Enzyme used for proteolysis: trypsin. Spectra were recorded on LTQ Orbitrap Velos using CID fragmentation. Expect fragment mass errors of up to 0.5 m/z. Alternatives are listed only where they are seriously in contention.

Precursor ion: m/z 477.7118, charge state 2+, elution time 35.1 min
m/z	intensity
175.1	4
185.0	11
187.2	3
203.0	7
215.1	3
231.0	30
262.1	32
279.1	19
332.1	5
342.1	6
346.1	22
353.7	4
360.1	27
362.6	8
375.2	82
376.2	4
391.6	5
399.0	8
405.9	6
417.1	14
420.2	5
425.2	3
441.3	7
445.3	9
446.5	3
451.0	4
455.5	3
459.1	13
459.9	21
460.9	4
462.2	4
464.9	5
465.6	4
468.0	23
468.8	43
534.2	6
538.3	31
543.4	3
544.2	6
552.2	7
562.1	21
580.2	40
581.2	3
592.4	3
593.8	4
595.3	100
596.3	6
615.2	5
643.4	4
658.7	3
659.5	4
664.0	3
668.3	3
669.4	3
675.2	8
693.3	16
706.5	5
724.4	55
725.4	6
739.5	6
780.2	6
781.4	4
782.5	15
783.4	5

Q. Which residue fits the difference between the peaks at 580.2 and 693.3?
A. Measured gap 113.1 versus residue mass 113.1: a match to leucine or isoleucine (L/I).

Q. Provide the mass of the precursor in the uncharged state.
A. 953.409 Da [(m/z − 1.00728) × 2].

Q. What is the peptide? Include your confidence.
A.
#1 DDEGYLSR, probability 99%

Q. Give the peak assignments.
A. 175.1 is y1, 203.0 is a2, 231.0 is b2, 262.1 is y2, 332.1 is a3, 342.1 is b3-H2O, 360.1 is b3, 375.2 is y3, 376.2 is y3 isotope, 399.0 is b4-H2O, 417.1 is b4, 468.8 is precursor-H2O^2+, 538.3 is y4, 552.2 is a5, 562.1 is b5-H2O, 580.2 is b5, 581.2 is b5 isotope, 595.3 is y5, 596.3 is y5 isotope, 675.2 is b6-H2O, 693.3 is b6, 724.4 is y6, 725.4 is y6 isotope, 780.2 is b7

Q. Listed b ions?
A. b2, b3, b4, b5, b6 and b7.

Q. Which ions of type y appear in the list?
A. y1, y2, y3, y4, y5 and y6.

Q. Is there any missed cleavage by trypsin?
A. The peptide contains none.

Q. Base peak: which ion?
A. Ion: y5. m/z: 595.3. Corresponds to the last 5 residues (GYLSR), charge 1+.